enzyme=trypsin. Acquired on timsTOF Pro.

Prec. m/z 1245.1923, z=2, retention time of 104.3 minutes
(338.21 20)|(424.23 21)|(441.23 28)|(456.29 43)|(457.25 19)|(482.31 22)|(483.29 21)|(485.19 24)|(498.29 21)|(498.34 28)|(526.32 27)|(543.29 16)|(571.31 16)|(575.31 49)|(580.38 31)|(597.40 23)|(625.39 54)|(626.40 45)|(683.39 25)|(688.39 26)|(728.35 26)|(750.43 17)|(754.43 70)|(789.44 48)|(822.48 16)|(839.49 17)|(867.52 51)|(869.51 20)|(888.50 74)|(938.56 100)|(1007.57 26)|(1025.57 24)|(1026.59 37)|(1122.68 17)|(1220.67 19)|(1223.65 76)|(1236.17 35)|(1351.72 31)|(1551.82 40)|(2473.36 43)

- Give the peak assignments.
  b9 at 938.56, y11 at 1223.65, y8 at 888.50, b7 at 754.43, b6 at 625.39, b8 at 867.52, y5 at 575.31, y7 at 789.44, y14 at 1551.82, precursor-H2O 2+ at 1236.17, y12 at 1351.72, b5 at 526.32, y6 at 688.39, b10-H2O at 1007.57, b10 at 1025.57

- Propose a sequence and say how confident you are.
  AVELLVELASLQTSFVTLDEAIK (0.99)

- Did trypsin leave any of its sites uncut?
  It has none.

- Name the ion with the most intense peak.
  m/z 938.56 is b9: the first 9 residues (AVELLVELA), charge 1+.

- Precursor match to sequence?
  Calculation gives m/z 1245.1911, hence an error of +1.0 ppm.